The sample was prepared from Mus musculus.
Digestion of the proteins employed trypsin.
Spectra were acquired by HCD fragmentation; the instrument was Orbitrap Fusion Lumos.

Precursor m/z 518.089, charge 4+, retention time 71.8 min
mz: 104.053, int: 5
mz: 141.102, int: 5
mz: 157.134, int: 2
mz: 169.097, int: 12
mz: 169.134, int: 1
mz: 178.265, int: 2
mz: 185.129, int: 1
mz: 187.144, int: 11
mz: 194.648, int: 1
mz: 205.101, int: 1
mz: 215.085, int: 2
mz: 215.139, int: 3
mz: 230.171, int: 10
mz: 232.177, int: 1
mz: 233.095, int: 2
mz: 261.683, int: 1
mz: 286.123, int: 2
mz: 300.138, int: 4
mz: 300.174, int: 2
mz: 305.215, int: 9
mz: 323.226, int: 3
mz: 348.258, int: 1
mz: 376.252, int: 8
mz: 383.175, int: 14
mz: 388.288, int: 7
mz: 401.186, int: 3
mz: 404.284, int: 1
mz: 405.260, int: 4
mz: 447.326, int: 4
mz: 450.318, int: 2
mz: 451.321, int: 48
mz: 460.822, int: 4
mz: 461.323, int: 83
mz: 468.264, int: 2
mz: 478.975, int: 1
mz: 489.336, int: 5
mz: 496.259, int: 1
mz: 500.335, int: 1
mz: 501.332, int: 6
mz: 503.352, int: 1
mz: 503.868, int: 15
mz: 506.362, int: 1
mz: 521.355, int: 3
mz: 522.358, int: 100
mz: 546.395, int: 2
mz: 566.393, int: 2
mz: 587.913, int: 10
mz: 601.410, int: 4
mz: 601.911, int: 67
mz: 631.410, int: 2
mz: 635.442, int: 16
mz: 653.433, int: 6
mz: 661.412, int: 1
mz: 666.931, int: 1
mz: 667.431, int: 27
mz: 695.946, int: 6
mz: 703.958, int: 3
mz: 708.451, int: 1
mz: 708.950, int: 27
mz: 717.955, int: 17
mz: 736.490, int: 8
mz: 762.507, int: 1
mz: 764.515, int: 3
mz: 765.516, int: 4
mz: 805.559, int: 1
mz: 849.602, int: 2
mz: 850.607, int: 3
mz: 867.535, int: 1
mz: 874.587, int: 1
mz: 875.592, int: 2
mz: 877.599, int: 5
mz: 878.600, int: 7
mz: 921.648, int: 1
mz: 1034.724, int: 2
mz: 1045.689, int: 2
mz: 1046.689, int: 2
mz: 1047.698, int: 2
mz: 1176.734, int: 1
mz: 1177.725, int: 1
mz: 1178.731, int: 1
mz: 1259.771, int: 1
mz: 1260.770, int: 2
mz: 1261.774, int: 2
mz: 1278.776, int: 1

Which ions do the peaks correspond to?
451.321 y1+, 522.358 y2+, 261.683 y2++, 635.442 y3+, 736.490 y4+, 867.535 y5+, 376.252 b1+, 489.336 b2+, 921.648 b3+, 461.323 b3++, 1034.724 b4+, 566.393 b5++, 601.911 b6++, 667.431 b7++, 717.955 b8++, 708.950 b8-H2O++, 348.258 a1+, 141.102 internal PA-CO, 157.134 internal IA-CO, 169.097 internal PA, 185.129 internal IA, 187.144 internal TI-CO, 205.101 internal MT-CO, 215.085 internal MT-H2O, 215.139 internal TI, 233.095 internal MT, 300.138 internal PAM, 401.186 internal PAMT, 546.395 internal LK[+304.2071], 104.053 M immonium, 305.215 intact tag

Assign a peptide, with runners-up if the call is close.
[+304.2071]-ALK[+304.2071]IPAMTIAK[+304.2071]
Estimated probability: 99%

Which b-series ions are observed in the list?
b1, b2, b3, b4, b5, b6, b7 and b8.